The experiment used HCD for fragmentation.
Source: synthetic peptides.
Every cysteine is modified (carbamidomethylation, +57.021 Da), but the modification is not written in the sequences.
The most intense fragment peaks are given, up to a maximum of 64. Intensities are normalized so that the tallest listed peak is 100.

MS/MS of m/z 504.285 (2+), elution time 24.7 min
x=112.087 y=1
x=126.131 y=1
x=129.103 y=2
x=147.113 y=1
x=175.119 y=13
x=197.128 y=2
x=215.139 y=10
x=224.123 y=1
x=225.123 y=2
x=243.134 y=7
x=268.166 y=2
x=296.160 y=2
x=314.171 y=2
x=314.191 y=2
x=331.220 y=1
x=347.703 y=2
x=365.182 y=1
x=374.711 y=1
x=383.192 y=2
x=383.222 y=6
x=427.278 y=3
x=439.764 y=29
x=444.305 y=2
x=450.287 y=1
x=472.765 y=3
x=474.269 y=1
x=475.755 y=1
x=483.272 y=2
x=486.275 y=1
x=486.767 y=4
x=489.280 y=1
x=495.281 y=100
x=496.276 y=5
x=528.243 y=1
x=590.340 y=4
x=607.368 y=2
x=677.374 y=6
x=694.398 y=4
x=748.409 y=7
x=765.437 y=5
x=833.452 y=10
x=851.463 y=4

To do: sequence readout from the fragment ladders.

Precursor m/z 504.285 at 2+ works out to 1006.555 Da neutral mass.

y ions in order from the C-terminus, measured from water plus a proton (19.018):
y1 175.119: +156.101 = R
y2 331.220: +156.101 = R
y3 444.305: +113.085 = L/I
y4 607.368: +163.063 = Y
y5 694.398: +87.030 = S
y6 765.437: +71.039 = A
From the final y ion to the whole peptide (MH+): 242.13 = a gap (could be E + L/I, or K + N, in either order)

From a start of one proton (1.007), the b ions read from the N-terminal end:
b2 243.134: +242.127 = a gap (could be E + L/I, or K + N, in either order)
b3 314.171: +71.037 = A
b 833.452: +519.281 = an unread stretch
From the final b ion to the full peptide (MH+, water subtracted): 156.10 = R

Sequence with mass gaps: [gap 242.127]ASYLRR. L stands for leucine or isoleucine, which have the same mass.

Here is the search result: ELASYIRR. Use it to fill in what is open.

EL weighs 242.127, for the gap of 242.127.
The peptide's calculated mass is 1006.556 Da.

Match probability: 0.99
Labelled peaks: 112.087: imm. R-NH3, 175.119: y1, 215.139: a2, 225.123: b2-H2O, 243.134: b2, 296.160: b3-H2O, 314.171: b3, 314.191: y2-NH3, 331.220: y2, 347.703: y5^2, 374.711: y6-NH3^2, 383.192: b4-H2O, 383.222: y6^2, 427.278: y3-NH3, 439.764: y7^2, 444.305: y3, 495.281: precursor-H2O^2, 590.340: y4-NH3, 607.368: y4, 677.374: y5-NH3, 694.398: y5, 748.409: y6-NH3, 765.437: y6, 833.452: b7